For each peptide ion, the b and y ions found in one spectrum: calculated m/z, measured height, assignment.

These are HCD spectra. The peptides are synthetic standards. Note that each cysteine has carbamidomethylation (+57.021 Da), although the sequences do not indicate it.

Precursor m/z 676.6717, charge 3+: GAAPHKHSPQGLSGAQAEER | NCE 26
847.390: 100 y8
621.807: 81 y12^2
591.312: 77 b12^2
760.358: 60 y7
634.828: 51 b13^2
914.956: 46 y17^2
786.401: 42 b8
1017.496: 39 y10
665.323: 37 y13^2
506.260: 36 b10^2
862.927: 35 b18^2
698.858: 30 b15^2
699.369: 28 b7
632.300: 21 y5
304.162: 19 y2
703.337: 19 y6
534.770: 18 b11^2
504.241: 17 y4
798.406: 14 b17^2
927.448: 14 b19^2
762.887: 12 b16^2
129.066: 11 b2
797.900: 10 y15^2
200.103: 10 b3
960.474: 9 y9
424.199: 7 y8^2
433.204: 7 y3
175.119: 7 y1

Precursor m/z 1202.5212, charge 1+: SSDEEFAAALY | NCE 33
548.183: 100 b5
837.326: 86 b8
419.141: 77 b4
766.289: 75 b7
290.098: 61 b3
695.252: 49 b6
908.363: 31 b9
295.165: 20 y2
175.071: 14 b2
182.081: 7 y1

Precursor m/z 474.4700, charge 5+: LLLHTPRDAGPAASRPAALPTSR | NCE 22
599.336: 100 b18^3
599.339: 100 y12^2
460.251: 44 y4
637.030: 37 b19^3
230.629: 34 y4^2
537.806: 17 b10^2
563.820: 11 y11^2
363.199: 9 y3
575.657: 5 b17^3
528.301: 4 y10^2
621.851: 4 b12^2
898.500: 3 b18^2
565.308: 2 y17^3
227.175: 2 b2
597.659: 1 y18^3
287.171: 1 y5^2
262.151: 1 y2
432.246: 1 y13^3
358.873: 1 b10^3

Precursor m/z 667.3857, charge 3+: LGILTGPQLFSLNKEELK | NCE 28
802.438: 100 y14^2
858.980: 64 y15^2
751.914: 52 y13^2
944.033: 35 y17^2
284.197: 33 b3
723.404: 17 y12^2
171.113: 12 b2
915.522: 9 y16^2
1107.604: 9 y9
260.197: 7 y2
960.536: 6 y8
147.113: 5 y1
397.281: 5 b4
873.504: 3 y7